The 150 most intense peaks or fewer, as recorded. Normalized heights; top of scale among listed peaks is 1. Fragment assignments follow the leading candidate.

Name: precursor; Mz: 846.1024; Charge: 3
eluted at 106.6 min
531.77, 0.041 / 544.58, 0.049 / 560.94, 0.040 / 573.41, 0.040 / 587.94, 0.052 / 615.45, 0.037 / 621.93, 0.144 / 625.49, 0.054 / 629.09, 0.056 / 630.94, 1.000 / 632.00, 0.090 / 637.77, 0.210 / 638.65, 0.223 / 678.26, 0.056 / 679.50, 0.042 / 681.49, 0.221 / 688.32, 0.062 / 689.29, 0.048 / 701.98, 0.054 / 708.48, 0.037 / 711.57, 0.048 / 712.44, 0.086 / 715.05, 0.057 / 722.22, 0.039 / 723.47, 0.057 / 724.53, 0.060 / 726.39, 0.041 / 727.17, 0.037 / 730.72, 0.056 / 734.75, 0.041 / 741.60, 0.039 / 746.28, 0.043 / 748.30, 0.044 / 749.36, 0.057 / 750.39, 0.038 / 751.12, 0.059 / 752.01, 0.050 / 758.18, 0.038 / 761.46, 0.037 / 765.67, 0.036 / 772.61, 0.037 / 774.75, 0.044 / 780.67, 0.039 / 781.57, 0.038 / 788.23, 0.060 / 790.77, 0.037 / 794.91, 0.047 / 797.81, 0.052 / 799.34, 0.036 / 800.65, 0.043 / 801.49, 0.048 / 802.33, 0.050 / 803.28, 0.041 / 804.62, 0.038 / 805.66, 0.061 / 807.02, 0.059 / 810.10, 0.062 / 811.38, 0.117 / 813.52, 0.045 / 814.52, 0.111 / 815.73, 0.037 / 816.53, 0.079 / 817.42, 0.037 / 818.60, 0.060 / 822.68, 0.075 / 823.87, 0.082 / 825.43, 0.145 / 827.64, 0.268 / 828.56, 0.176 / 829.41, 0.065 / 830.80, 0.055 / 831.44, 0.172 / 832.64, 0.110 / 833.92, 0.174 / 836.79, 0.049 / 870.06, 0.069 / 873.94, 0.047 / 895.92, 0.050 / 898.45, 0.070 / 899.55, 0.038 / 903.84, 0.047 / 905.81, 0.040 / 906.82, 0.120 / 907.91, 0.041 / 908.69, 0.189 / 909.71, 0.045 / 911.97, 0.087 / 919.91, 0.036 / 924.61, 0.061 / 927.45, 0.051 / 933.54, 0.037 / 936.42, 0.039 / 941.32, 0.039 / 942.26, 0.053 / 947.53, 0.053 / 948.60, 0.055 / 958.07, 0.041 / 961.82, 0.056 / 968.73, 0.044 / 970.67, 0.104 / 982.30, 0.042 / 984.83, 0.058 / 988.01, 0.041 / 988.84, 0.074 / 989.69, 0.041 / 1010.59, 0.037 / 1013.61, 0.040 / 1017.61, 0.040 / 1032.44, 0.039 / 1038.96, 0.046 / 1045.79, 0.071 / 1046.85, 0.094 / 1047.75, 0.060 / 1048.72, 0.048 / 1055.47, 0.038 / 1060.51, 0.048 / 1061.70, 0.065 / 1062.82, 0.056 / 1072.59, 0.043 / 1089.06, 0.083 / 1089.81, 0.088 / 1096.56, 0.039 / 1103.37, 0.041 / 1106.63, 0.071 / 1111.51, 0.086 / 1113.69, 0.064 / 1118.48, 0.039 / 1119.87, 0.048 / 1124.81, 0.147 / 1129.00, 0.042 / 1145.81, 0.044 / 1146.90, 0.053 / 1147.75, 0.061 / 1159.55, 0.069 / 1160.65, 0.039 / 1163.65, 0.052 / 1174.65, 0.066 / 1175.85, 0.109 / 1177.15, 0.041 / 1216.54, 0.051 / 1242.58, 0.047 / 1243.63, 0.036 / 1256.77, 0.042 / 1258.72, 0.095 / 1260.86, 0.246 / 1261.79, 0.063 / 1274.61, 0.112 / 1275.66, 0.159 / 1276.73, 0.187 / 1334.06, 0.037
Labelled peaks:
ion	m/z
y5	615.45
y6 +P	712.44
y7 +V	811.38
y8 +P	908.69
y12	1260.86
y12++	630.94
y13++ +T	681.49
b9	1175.85
b10 +T	1276.73
b20++	1111.51
y10-NH3	1089.81
b10-H2O	1258.72
y8 M+1	909.71
y12 M+1	1261.79
Proposed peptide: M[Oxidation]YYHQPLLLTPGPTPVPDAIMR[Label:13C(6)15N(4)] [70%]; or MYYHQPLLLTP[Oxidation]GPTPVPDAIMR[Label:13C(6)15N(4)] [25%]
Source protein: Aminotransferase, class V (NWMN_1616, A0A0H3K8Z8) | Position in protein: 1-22 | Taxon: Staphylococcus aureus

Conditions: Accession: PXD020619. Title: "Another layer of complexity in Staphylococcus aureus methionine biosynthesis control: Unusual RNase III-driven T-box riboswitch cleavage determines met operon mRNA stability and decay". The sample material stems from Staphylococcus aureus subsp. aureus str. Newman. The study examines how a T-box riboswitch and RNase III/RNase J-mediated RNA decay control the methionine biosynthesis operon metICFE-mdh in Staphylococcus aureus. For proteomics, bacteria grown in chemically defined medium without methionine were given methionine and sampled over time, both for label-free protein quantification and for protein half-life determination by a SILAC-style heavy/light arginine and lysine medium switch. Enzyme used for proteolysis: trypsin. MS2 fragmentation method: CID. Expect fragment mass errors of up to 0.5 m/z.